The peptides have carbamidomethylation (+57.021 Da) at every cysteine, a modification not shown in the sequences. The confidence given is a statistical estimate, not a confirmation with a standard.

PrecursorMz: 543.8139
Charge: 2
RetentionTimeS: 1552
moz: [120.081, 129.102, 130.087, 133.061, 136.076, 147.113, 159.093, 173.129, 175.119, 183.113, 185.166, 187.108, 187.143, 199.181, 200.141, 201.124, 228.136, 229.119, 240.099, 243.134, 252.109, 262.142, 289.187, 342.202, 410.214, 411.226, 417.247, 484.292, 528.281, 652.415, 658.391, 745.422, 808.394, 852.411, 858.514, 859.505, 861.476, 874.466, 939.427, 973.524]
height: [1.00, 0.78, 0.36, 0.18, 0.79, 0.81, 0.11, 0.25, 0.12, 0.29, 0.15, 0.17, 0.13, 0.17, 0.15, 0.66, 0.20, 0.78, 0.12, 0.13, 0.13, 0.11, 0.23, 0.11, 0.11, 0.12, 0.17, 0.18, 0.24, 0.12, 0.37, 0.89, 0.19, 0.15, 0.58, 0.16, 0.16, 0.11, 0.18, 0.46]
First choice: LDLSIQQAAK (prob. 99%)
PTMs: none | Formula: C47H83N13O16 | Theoretical neutral mass: 1085.6081 Da | Measured neutral mass: 1085.613 Da
Peak identities:
* 745.422 = y7
* 147.113 = y1
* 229.119 = b2
* 129.102 = y1-H2O
* 201.124 = a2
* 858.514 = y8
* 973.524 = y9
* 658.391 = y6
* 130.087 = y1-NH3
* 528.281 = y5-NH3
* 289.187 = y3
* 417.247 = y4
* 200.141 = y2-H2O
* 411.226 = b4-H2O
* 342.202 = b3

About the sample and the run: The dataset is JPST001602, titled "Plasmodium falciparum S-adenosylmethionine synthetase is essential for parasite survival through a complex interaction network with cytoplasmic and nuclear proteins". The sample: organism: Plasmodium falciparum; strain: NF54; extract: streptavidin pull-down of biotinylated proteins; method: nanoLC-MS/MS Orbitrap Exploris 480 DDA positive mode. Digestion was done with trypsin. MS2 fragmentation method: HCD.